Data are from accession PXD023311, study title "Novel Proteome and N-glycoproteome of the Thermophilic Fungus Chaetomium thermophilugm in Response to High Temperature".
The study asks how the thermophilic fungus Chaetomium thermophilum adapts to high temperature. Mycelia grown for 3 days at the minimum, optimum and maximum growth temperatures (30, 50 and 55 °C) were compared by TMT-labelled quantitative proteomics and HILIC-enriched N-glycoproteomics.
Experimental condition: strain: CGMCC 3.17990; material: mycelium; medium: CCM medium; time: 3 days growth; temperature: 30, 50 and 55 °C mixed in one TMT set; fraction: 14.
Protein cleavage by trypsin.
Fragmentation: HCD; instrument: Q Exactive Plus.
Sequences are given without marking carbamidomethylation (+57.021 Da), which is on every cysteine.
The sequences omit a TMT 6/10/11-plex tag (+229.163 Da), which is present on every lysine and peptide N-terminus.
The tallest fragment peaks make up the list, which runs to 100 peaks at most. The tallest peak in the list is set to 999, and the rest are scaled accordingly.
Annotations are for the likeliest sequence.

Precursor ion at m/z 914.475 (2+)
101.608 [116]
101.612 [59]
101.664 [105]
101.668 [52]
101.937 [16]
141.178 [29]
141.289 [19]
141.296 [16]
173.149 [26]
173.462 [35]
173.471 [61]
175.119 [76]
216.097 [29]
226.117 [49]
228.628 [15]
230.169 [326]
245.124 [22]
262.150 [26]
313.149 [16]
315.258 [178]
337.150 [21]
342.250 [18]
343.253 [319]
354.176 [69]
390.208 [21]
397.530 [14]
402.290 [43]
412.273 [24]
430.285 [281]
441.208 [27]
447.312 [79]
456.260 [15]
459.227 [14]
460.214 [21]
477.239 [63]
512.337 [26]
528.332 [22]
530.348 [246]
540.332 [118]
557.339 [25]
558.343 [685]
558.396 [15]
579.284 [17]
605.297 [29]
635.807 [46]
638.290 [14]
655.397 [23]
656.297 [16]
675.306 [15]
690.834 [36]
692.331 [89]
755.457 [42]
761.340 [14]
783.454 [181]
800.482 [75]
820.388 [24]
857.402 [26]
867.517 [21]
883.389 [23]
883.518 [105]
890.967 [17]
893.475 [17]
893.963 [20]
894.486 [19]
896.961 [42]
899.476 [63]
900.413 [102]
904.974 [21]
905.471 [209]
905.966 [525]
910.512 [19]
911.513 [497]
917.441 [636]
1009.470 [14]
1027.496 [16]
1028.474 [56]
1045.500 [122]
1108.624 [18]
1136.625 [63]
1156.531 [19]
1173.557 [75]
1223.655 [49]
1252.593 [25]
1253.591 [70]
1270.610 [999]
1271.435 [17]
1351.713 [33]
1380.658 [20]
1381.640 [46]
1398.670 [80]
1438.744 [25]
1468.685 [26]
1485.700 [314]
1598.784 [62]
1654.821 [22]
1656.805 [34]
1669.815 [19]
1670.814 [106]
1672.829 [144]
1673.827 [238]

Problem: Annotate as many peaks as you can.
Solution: 175.12 y1+; 216.10 SQ internal; 226.12 QP internal; 230.17 cleaved tag; 245.12 y2-NH3+; 262.15 y2+; 313.15 SQP internal; 315.26 a1+; 343.25 b1+; 354.18 QPQ internal; 390.21 y3+; 402.29 a2+; 412.27 b2-H2O+; 430.29 b2+; 441.21 SQPQ internal; 459.23 y8++; 460.21 y4-NH3+; 477.24 y4+; 530.35 a3+; 540.33 b3-H2O+; 558.34 b3+; 579.28 PQQPQ internal; 605.30 y5+; 635.81 y11++; 655.40 b4+; 656.30 PQSQSQ internal; 675.31 y6-NH3+; 690.83 y12-H2O++; 692.33 y6+; 755.46 a5+; 783.45 b5+; 820.39 y7+; 883.52 a6+; 894.49 b6-NH3+; 900.41 y8-NH3+; 905.47 parent-H2O++; 905.97 parent-NH3++; 911.51 b6+; 917.44 y8+; 1027.50 y9-H2O+; 1028.47 y9-NH3+; 1045.50 y9+; 1108.62 a8+; 1136.63 b8+; 1156.53 y10-NH3+; 1173.56 y10+; 1223.66 b9+; 1252.59 y11-H2O+; 1253.59 y11-NH3+; 1270.61 y11+; 1351.71 b10+; 1380.66 y12-H2O+; 1381.64 y12-NH3+; 1398.67 y12+; 1438.74 b11+; 1468.69 y13-NH3+; 1485.70 y13+

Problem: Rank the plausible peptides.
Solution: LSQPQQPQSQSQSR, probability 0.99

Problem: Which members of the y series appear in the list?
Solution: y1, y2, y3, y4, y5, y6, y7, y8, y9, y10, y11, y12 and y13.

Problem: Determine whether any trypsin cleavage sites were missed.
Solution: Missed sites: 0.

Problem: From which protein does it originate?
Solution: Uncharacterized protein (CTHT_0010920, G0S0R0, Chaetomium thermophilum), residues 331 to 344.